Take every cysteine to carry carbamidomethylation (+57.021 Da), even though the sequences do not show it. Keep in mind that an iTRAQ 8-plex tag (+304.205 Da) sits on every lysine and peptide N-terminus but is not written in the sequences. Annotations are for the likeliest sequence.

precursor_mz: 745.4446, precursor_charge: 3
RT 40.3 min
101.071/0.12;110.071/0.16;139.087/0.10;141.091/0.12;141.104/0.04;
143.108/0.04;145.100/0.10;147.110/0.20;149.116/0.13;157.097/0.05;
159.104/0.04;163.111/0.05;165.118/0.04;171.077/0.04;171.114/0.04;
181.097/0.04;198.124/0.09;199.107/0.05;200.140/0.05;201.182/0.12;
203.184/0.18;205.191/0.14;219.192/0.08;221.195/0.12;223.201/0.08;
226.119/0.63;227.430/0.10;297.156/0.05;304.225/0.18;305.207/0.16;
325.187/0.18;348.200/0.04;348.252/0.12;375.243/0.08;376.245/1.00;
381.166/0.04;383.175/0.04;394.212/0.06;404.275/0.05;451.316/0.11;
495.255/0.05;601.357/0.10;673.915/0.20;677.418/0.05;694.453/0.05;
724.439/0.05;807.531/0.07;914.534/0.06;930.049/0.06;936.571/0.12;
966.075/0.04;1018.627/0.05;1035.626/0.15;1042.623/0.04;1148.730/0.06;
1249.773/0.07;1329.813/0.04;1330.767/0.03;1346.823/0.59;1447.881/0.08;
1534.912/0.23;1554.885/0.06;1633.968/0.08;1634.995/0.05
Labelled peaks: 451.32 is y_1 +K, 694.45 is y_3 +SR, 807.53 is y_4 +I, 936.57 is y_5 +E, 1148.73 is y_7 +LV, 1249.77 is y_8 +T, 1346.82 is y_9 +P, 673.92 is y_9^2, 1447.88 is y_10 +T, 724.44 is y_10^2, 1534.91 is y_11 +S, 1633.97 is y_12 +V, 930.05 is y_14^2 +PQ, 376.25 is b_1 +A, 601.36 is b_3 +PQ, 677.42 is y_3-NH3, 348.25 is a_1, 181.10 is int TP-H2O, 198.12 is int PQ-CO, 199.11 is int TP, 226.12 is int PQ, 325.19 is int PQV, 101.07 is Imm-Q
Assignment: APQVSTPTLVEISRK [99%]
PTMs: only the fixed ones
Mass error: -6.1 ppm
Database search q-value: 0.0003
Organism: Capra hircus
Observed mass: 2233.312 Da
Residues the ladder does not order: P2-Q3, L9-V10, S13-R14

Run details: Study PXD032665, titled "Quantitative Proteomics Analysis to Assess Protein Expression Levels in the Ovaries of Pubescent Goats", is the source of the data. This one is from Capra hircus. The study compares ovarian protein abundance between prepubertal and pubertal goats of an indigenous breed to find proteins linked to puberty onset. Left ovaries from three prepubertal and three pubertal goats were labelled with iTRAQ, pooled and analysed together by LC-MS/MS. The sample: strain: Anhui white goat; material: ovary; itraq mix: prepubertal and pubertal ovaries. The sample was digested using trypsin. MS used: Q Exactive HF.